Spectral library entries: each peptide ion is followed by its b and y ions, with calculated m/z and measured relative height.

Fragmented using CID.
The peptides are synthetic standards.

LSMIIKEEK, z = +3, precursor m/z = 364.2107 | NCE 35
* (489.27 100) <y8++>
* (445.75 22) <y7++>
* (276.16 5) <y2>
* (201.12 5) <b2>
* (380.23 3) <y6++>
* (408.24 2) <b7++>
* (646.38 2) <y5>
* (323.69 1) <y5++>
* (759.46 1) <y6>
* (533.29 1) <y4>
* (332.16 1) <b3>
* (405.20 1) <y3>
* (147.11 1) <y1>
* (558.33 1) <b5>
* (472.76 1) <b8++>
* (267.15 1) <y4++>
* (343.72 1) <b6++>
* (686.43 1) <b6>
* (815.47 1) <b7>
* (203.10 1) <y3++>

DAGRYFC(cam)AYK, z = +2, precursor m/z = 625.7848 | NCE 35
* (568.27 100) <y9++>
* (941.39 27) <b8>
* (1104.46 23) <b9>
* (310.18 7) <y2>
* (870.36 6) <b7>
* (851.38 5) <y6>
* (710.33 5) <b6>
* (541.24 5) <y4>
* (381.21 4) <y3>
* (532.75 3) <y8++>
* (400.19 3) <b4>
* (688.31 3) <y5>
* (435.68 2) <b7++>
* (563.26 2) <b5>
* (1007.48 1) <y7>
* (552.73 1) <b9++>
* (1064.50 1) <y8>
* (504.24 1) <y7++>
* (355.67 1) <b6++>
* (187.07 1) <b2>
* (244.09 1) <b3>
* (282.13 1) <b5++>
* (1135.54 1) <y9>

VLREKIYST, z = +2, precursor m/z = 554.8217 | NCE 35
* (451.78 100) <b7++>
* (495.29 91) <b8++>
* (739.48 89) <b6>
* (902.55 62) <b7>
* (626.40 46) <b5>
* (740.38 34) <y6>
* (370.16 21) <y3>
* (370.24 21) <b6++>
* (207.10 15) <y2>
* (369.26 13) <b3>
* (498.30 11) <b4>
* (896.48 9) <y7>
* (505.29 9) <y8++>
* (611.34 5) <y5>
* (370.69 4) <y6++>
* (213.16 4) <b2>
* (448.75 3) <y7++>
* (989.58 2) <b8>
* (483.24 2) <y4>
* (313.70 1) <b5++>
* (1009.57 1) <y8>
* (306.17 1) <y5++>

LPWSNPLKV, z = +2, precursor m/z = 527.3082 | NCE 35
* (470.77 100) <y8++>
* (808.44 33) <b7>
* (843.47 23) <y7>
* (657.39 12) <y6>
* (422.24 10) <y7++>
* (598.30 9) <b5>
* (246.18 9) <y2>
* (456.32 8) <y4>
* (940.53 5) <y8>
* (211.14 5) <b2>
* (468.77 4) <b8++>
* (695.35 4) <b6>
* (570.36 4) <y5>
* (397.22 4) <b3>
* (936.53 4) <b8>
* (484.26 2) <b4>
* (359.27 1) <y3>
* (329.20 1) <y6++>

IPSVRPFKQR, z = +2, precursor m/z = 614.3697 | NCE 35
* (675.39 100) <y5>
* (553.35 70) <b5>
* (557.83 63) <y9++>
* (1053.62 44) <b9>
* (925.56 36) <b8>
* (303.18 35) <y2>
* (509.30 35) <y8++>
* (465.79 22) <y7++>
* (578.34 16) <y4>
* (831.49 14) <y6>
* (175.12 12) <y1>
* (397.24 11) <b4>
* (431.27 9) <y3>
* (399.24 9) <b7++>
* (797.47 8) <b7>
* (298.18 7) <b3>
* (650.40 6) <b6>
* (416.25 5) <y6++>
* (338.20 5) <y5++>
* (463.28 5) <b8++>
* (211.14 4) <b2>
* (1017.60 2) <y8>
* (277.18 2) <b5++>
* (930.56 2) <y7>
* (1114.65 1) <y9>

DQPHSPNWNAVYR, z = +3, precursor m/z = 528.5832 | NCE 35
* (670.83 100) <y11++>
* (510.26 33) <y8++>
* (662.29 32) <b6>
* (508.29 28) <y4>
* (437.25 25) <y3>
* (622.30 19) <y10++>
* (622.33 19) <y5>
* (574.25 15) <b10++>
* (244.09 14) <b2>
* (338.18 11) <y2>
* (404.71 11) <y6++>
* (481.71 11) <b8++>
* (538.73 10) <b9++>
* (623.78 9) <b11++>
* (776.33 7) <b7>
* (808.41 6) <y6>
* (478.20 3) <b4>
* (388.67 3) <b7++>
* (311.67 3) <y5++>
* (734.86 3) <y12++>
* (962.41 2) <b8>
* (553.77 2) <y9++>
* (705.32 2) <b12++>
* (341.15 2) <b3>
* (283.12 1) <b5++>
* (461.73 1) <y7++>
* (175.12 1) <y1>
* (254.65 1) <y4++>
* (1106.54 1) <y9>
* (219.13 1) <y3++>
* (1019.51 1) <y8>
* (922.45 1) <y7>
* (1076.45 1) <b9>
* (1147.49 1) <b10>

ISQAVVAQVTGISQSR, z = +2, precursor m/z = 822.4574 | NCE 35
* (477.24 100) <y4>
* (1167.67 82) <b12>
* (647.35 71) <y6>
* (748.39 65) <y7>
* (1046.56 43) <y10>
* (1145.63 43) <y11>
* (997.57 41) <b10>
* (896.52 41) <b9>
* (975.52 33) <y9>
* (847.46 30) <y8>
* (669.39 25) <b7>
* (598.36 20) <b6>
* (797.45 19) <b8>
* (1254.71 18) <b13>
* (499.29 14) <b5>
* (590.33 14) <y5>
* (1469.80 11) <b15>
* (390.21 10) <y3>
* (765.92 10) <y15++>
* (1382.76 8) <b14>
* (1244.70 8) <y12>
* (1054.59 8) <b11>
* (424.24 8) <y8++>
* (622.85 6) <y12++>
* (658.37 6) <y13++>
* (329.18 5) <b3>
* (262.15 5) <y2>
* (400.22 4) <b4>
* (1315.73 4) <y13>
* (488.26 1) <y9++>
* (573.32 1) <y11++>

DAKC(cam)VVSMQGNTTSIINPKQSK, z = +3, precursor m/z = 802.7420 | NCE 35
* (1046.53 100) <y19++>
* (867.45 75) <y16++>
* (966.51 61) <y18++>
* (916.98 46) <y17++>
* (673.33 41) <b6>
* (587.35 39) <y5>
* (1014.59 39) <y9>
* (701.39 35) <y6>
* (814.48 29) <y7>
* (694.38 21) <y13++>
* (574.27 21) <b5>
* (758.41 19) <y14++>
* (760.37 16) <b7>
* (823.93 15) <y15++>
* (1115.64 15) <y10>
* (927.56 13) <y8>
* (891.41 12) <b8>
* (558.32 12) <y10++>
* (475.20 11) <b4>
* (1019.46 10) <b9>
* (1130.56 7) <b21++>
* (853.42 6) <b16++>
* (1216.69 6) <y11>
* (1087.04 5) <b20++>
* (608.85 5) <y11++>
* (362.20 5) <y3>
* (1387.75 5) <y13>
* (646.29 4) <b12++>
* (910.44 4) <b17++>
* (315.17 4) <b3>
* (507.80 4) <y9++>
* (1076.49 4) <b10>
* (1190.53 3) <b11>
* (490.30 3) <y4>
* (1392.62 3) <b13>
* (464.28 3) <y8++>
* (1330.73 3) <y12>
* (1291.58 3) <b12>
* (351.20 3) <y6++>
* (446.21 2) <b8++>
* (407.74 2) <y7++>
* (1110.58 2) <y20++>
* (1515.81 2) <y14>
* (1705.82 1) <b16>
* (294.18 1) <y5++>
* (510.24 1) <b9++>
* (1819.87 1) <b17>
* (1592.74 1) <b15>
* (1646.85 1) <y15>
* (1479.66 1) <b14>
* (234.14 1) <y2>
* (1733.89 1) <y16>
* (337.17 1) <b6++>
* (245.65 1) <y4++>